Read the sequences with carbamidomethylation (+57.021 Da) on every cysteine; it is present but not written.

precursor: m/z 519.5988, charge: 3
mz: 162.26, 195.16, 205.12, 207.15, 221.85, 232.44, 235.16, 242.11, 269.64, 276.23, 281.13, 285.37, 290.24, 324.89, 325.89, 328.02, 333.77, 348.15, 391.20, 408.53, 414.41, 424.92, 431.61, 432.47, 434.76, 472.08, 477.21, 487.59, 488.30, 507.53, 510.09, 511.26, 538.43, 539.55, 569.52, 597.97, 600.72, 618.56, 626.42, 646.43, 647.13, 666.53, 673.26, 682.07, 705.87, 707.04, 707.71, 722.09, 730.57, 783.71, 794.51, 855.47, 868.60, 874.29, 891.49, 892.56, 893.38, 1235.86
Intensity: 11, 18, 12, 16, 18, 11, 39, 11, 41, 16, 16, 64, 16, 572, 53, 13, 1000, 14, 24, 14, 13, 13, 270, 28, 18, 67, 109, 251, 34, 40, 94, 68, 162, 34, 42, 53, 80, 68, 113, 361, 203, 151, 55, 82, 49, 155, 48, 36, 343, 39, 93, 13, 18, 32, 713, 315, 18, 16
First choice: PPAPPASASDPHREK (99%)
Mass error: +0.2 ppm
Cleavages seen: 10 of 14
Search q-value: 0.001
Protein: Nuclear receptor corepressor 2 (NCOR2, Q9Y618)
Protein positions: 2008-2022
Taxon: Homo sapiens
Termini: one end was not made by the enzyme
Stretches of unproven order: P5-S7, H12-E14
Fragment ions: y4^2 = 285.37, y5^2 = 333.77, y6^2 = 391.20, y12^3 = 431.61, y14^3 = 487.59, y4 = 569.52, y11^2 = 597.97, b7 = 618.56, y12^2 = 646.43, y5 = 666.53, y13^2 = 682.07, b14^2 = 705.87, y14^2 = 730.57, y7 = 868.60, b10 = 891.49, b10 isotope = 892.56

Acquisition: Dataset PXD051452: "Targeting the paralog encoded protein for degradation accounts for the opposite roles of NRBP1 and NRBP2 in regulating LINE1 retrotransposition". organism=Homo sapiens. Sample details: strain: MCF-7; material: cells; extract: immunoprecipitate, in-gel trypsin digest. The proteins underwent trypsin digestion. MS2 resolution: low (0.5 m/z tolerance).